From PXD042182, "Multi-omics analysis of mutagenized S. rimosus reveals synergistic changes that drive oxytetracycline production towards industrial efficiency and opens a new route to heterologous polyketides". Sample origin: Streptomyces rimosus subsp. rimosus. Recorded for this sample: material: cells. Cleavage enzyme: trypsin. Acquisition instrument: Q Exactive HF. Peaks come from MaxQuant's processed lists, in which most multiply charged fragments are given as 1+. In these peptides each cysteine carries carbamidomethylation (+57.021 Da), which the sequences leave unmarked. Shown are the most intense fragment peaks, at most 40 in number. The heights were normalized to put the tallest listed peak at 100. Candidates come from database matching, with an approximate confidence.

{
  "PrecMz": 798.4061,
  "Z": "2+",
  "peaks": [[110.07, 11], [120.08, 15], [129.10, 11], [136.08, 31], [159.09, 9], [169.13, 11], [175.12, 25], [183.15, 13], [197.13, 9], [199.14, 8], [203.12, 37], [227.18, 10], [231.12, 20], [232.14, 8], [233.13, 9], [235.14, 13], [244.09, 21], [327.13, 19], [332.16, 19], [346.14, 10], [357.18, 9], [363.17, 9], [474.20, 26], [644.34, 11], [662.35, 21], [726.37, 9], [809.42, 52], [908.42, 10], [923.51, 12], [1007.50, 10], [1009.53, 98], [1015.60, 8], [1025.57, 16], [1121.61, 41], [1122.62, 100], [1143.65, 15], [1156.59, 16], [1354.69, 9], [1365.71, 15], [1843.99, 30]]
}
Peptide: MVDQLSLFTGEVTR
Match confidence: very high
Runners-up: none found
Modifications: none | Matched intensity: 56% | Bond coverage: 7 of 13 | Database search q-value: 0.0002 | Protein match: histidine kinase (barA2, A0ABY3Z8S2) | Location: 108-121 | Observed mass: 1594.798 Da
Annotation: y1 +R 175.12 | y6 662.35 | y7 +F 809.42 | y9 +SL 1009.53 | y10 +L 1122.62 | y12 +DQ 1365.71 | b2 +MV 231.12 | b3 +D 346.14 | b4 +Q 474.20 | y6-H2O 644.34 | a2 203.12 | internal DQ 244.09 | internal DQL 357.18 | immonium F 120.08